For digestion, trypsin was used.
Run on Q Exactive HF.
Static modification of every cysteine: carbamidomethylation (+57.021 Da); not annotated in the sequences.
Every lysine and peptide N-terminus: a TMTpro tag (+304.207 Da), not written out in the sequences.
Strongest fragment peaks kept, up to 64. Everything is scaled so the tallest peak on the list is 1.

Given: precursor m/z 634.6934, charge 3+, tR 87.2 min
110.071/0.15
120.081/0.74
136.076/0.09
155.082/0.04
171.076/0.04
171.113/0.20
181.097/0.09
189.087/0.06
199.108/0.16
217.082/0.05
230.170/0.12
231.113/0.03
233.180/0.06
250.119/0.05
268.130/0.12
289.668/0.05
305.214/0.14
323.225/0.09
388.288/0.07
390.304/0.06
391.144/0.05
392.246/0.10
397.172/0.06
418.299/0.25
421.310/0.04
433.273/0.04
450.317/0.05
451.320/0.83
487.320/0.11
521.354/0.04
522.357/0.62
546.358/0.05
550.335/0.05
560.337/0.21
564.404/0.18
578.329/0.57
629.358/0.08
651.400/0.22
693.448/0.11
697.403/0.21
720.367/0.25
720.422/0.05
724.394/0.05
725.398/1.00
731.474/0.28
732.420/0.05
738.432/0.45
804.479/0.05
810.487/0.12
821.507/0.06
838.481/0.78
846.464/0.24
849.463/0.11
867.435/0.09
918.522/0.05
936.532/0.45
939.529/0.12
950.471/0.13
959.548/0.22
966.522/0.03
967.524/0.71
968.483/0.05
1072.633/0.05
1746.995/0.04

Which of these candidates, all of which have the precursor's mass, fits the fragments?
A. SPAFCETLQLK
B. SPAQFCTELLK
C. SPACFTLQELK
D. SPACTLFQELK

Candidate C.

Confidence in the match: very strong
Explained peaks: 120.081: immonium F; 305.214: intact tag; 392.246: b1; 451.320: y1; 560.337: b3; 564.404: y2; 693.448: y3; 720.367: b4; 804.479: y4-NH3; 821.507: y4; 867.435: b5; 950.471: b6-H2O; 968.483: b6